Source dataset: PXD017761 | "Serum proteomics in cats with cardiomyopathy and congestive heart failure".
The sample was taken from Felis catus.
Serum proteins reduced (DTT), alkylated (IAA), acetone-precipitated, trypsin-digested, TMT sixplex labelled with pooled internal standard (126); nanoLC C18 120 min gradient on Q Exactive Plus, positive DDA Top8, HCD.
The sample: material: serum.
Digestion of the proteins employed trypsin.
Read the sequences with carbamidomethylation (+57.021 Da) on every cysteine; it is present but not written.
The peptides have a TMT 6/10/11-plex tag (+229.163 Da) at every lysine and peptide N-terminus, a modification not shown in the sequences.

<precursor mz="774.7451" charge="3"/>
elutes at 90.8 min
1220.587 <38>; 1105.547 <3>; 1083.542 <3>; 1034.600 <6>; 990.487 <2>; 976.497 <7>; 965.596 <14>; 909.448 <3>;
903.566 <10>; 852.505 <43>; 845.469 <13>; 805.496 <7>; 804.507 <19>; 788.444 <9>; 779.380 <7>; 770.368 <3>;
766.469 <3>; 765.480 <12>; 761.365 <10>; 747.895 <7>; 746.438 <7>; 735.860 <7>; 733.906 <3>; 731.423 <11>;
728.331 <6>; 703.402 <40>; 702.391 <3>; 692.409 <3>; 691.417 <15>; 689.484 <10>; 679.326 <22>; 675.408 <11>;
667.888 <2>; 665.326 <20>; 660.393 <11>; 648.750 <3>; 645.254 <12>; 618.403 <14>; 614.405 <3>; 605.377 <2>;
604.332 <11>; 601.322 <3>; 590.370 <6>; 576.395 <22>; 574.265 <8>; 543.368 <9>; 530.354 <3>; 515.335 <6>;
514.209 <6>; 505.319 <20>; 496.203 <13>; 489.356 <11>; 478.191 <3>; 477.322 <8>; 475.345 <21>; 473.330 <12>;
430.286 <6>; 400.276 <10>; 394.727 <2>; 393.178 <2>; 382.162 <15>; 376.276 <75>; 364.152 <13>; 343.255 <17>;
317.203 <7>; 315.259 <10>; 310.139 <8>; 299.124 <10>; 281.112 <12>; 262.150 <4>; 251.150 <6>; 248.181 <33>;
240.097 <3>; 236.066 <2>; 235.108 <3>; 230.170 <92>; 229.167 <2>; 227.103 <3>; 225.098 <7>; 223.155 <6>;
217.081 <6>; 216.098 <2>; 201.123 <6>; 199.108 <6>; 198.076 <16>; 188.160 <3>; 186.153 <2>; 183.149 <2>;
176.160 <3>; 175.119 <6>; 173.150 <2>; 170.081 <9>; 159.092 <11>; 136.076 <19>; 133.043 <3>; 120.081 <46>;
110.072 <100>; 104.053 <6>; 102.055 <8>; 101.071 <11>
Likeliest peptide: LGPYAGGMEDHLSFLEK 99%
Elemental formula: C100[13C]8H166N22[15N]2O30S | Theoretical neutral mass: 2321.2131 Da | Precursor error: +0.1 ppm | Intensity explained: 54% | Cleavages seen: 15 of 16 | From protein: Apolipoprotein A-IV (APOA4, M3W955) | Measured neutral mass: 2321.213 Da
Assigned peaks:
* 110.072 = immonium H
* 230.170 = cleaved tag
* 376.276 = y1
* 120.081 = immonium F
* 852.505 = y5
* 1220.587 = b10
* 679.326 = b11++
* 505.319 = y2
* 136.076 = immonium Y
* 343.255 = b1
* 965.596 = y6
* 618.403 = y3
* 845.469 = b7
* 765.480 = y4
* 660.393 = b4
* 731.423 = b5
* 400.276 = b2
* 315.259 = a1
* 788.444 = b6
* 102.055 = immonium E
* 735.860 = b12++
* 976.497 = b8
* 779.380 = b13++
* 223.155 = internal-HL-CO
* 251.150 = internal-HL
* 201.123 = internal-LS
* 104.053 = immonium M
* 1105.547 = b9
* 770.368 = b13-H2O++
* 235.108 = internal-YA
* 909.448 = b15++
* 990.487 = y16++